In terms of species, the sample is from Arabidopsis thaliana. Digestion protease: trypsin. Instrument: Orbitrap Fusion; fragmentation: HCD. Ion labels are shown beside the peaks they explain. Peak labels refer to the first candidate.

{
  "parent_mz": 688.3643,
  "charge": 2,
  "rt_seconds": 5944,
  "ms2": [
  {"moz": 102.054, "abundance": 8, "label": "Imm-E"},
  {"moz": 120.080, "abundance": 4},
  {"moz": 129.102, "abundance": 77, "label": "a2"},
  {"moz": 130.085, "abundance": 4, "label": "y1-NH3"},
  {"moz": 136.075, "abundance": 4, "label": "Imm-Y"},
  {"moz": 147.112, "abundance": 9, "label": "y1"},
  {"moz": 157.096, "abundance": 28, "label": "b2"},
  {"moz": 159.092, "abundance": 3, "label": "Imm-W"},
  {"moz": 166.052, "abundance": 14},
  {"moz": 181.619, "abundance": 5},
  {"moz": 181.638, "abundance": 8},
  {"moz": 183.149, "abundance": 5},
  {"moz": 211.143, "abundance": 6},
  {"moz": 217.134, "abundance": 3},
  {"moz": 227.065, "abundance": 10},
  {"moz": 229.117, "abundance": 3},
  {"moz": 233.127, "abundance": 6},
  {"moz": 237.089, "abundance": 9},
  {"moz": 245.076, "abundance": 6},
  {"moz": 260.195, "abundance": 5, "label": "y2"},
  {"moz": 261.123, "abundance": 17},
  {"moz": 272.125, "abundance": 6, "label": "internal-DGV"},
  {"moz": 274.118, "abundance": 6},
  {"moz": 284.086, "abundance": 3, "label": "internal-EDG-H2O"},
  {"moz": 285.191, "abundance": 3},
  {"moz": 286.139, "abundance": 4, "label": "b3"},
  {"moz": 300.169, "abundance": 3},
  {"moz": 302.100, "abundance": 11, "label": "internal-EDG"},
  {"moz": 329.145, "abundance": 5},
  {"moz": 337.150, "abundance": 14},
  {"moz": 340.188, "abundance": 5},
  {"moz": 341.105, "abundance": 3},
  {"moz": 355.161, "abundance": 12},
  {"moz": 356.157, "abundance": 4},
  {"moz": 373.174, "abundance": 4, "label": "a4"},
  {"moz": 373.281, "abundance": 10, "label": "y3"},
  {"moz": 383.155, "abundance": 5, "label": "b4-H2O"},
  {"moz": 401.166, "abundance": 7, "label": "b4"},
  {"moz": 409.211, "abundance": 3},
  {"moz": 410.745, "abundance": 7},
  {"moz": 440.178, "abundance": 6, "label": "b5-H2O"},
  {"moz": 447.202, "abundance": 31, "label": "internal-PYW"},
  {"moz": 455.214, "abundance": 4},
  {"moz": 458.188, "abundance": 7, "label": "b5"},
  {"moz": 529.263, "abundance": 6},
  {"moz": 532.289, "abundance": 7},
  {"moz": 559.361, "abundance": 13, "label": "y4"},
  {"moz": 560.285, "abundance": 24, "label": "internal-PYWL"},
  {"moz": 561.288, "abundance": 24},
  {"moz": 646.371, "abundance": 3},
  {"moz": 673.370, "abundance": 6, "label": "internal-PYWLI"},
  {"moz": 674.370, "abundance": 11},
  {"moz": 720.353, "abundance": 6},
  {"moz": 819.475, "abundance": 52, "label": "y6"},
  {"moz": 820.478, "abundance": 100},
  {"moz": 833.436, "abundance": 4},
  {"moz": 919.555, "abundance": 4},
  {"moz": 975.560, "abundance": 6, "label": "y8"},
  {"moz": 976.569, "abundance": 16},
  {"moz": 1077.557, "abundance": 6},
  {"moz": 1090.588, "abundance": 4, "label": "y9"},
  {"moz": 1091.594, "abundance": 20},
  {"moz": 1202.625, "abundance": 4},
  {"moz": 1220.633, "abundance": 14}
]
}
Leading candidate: GVEDGVPYWLIK
Probability correct: 99%
Mods: none; Formula: C66H98N14O18; Share of listed intensity explained: 46%; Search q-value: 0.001; Observed mass: 1374.714 Da; Peptide ends: one end was not made by the enzyme